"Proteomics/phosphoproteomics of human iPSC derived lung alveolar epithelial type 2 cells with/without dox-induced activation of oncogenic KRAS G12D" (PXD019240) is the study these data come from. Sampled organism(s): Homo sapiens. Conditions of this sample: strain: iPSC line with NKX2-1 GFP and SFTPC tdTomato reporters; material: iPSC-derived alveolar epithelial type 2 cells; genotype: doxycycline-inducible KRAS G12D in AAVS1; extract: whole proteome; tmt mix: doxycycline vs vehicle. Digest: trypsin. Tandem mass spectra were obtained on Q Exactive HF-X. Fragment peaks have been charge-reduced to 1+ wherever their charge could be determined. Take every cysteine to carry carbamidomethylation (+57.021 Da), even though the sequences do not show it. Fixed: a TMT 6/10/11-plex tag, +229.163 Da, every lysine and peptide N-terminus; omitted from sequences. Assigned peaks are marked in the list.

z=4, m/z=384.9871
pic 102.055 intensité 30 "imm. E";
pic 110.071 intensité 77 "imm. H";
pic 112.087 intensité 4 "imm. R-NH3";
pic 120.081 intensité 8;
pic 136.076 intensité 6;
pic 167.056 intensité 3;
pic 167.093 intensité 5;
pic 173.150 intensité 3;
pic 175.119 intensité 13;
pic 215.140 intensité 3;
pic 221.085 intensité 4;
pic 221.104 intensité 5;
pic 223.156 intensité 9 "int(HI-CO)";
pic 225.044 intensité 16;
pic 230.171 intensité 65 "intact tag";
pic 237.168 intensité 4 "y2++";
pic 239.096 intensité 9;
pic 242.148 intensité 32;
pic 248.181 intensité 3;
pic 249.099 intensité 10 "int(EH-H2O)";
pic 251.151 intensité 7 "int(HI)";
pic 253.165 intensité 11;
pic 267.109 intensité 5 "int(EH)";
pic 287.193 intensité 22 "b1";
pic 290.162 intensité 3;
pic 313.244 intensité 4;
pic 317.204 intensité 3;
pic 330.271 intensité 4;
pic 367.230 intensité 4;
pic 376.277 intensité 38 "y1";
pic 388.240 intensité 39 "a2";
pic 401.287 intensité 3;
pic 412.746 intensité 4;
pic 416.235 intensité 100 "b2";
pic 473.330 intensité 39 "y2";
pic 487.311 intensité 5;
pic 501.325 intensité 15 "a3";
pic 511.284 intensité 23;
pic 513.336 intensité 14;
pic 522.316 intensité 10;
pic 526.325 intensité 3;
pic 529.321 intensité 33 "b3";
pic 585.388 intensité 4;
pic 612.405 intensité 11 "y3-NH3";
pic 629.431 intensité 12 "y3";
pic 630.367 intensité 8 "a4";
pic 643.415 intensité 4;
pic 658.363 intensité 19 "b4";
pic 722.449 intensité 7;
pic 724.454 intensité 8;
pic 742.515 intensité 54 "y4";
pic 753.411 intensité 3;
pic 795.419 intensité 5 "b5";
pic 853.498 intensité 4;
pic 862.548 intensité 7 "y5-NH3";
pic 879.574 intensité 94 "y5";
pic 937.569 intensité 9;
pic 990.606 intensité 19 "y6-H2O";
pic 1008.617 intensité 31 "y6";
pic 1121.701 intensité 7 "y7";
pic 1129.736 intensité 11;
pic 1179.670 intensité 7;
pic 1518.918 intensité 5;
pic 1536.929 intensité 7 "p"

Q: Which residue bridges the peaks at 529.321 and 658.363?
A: The match is glutamate (E): gap 129.042, residue mass 129.043.

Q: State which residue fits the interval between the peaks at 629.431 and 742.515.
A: With a residue mass of 113.084, leucine or isoleucine (L/I) matches the gap of 113.084.

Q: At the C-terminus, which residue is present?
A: That is lysine (K).

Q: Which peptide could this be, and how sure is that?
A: GELEHIRPK
ID confidence: 99%
Alternatives: none found